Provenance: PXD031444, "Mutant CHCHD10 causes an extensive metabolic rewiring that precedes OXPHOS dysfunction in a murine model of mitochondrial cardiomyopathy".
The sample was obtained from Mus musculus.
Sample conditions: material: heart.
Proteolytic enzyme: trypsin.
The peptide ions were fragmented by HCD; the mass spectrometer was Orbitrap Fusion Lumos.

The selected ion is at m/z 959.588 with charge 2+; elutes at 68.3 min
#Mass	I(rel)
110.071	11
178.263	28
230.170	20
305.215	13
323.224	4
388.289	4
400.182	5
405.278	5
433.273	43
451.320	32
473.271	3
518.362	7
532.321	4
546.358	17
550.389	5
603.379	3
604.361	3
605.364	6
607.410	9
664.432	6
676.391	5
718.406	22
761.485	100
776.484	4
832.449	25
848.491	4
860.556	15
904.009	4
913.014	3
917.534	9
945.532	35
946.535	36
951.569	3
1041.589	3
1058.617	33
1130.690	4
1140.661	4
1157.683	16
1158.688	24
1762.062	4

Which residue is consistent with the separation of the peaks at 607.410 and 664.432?
The two peaks differ by 57.022; this matches glycine (G), residue mass 57.021.

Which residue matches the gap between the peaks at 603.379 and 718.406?
The gap is 115.027, which matches aspartate (D), residue mass 115.027.

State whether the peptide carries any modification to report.
Yes. What should be reported: a TMTpro tag on the N-terminus and a TMTpro tag on K13.

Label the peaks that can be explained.
cleaved tag	305.215
int. IGDN	400.182
a1+	405.278
b1+	433.273
y1+	451.320
a2+	518.362
b2+	546.358
y2+	550.389
b3+	603.379
y3+	607.410
y4+	664.432
b4+	718.406
y5+	761.485
b5+	832.449
y6+	860.556
a6+	917.534
b6+	945.532
b6+ M+1	946.535
b7-NH3+	1041.589
b7+	1058.617
b8-NH3+	1140.661
b8+	1157.683

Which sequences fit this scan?
* [TMTpro]-QIGDNLIVPGGVK[TMTpro] - 99%